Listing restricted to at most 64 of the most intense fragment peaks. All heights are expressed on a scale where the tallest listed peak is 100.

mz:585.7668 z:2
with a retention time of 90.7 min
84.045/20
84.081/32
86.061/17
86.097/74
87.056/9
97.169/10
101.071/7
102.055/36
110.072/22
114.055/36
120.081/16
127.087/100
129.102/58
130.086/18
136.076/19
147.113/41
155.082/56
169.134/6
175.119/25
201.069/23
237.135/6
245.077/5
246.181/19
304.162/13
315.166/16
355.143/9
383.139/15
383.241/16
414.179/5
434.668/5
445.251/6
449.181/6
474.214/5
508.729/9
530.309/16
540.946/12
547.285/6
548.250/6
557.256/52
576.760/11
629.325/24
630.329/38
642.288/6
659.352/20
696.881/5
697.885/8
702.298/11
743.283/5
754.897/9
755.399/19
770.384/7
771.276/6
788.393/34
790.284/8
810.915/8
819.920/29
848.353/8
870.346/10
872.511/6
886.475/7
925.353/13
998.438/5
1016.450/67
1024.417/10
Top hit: GPC(+125.05)EEFHVK - 99%
Calculated mass: 1169.5175 Da | Precursor error: +1.3 ppm | Backbone bonds with an ion: 8 of 8
Assignments:
immonium E-H2O 84.05
immonium K-NH3 84.08
immonium E 102.06
immonium H 110.07
immonium F 120.08
a(2) 127.09
y(1)-H2O 129.10
y(1)-NH3 130.09
y(1) 147.11
b(2) 155.08
int. HV 237.14
y(2) 246.18
a(3) 355.14
b(3) 383.14
y(3) 383.24
int. EFH 414.18
y(7)++ 508.73
y(4) 530.31
y(8)-H2O++ 548.25
y(8)++ 557.26
precursor-H2O++ 576.76
y(5) 659.35
y(6)-H2O 770.38
y(6) 788.39
b(7) 925.35
y(7)-H2O 998.44
y(7) 1016.45
b(8) 1024.42

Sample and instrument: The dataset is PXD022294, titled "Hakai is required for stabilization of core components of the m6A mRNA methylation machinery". This sample is of Drosophila melanogaster origin. Protease for the digest: trypsin. Fragmentation: HCD; instrument: Q Exactive Plus.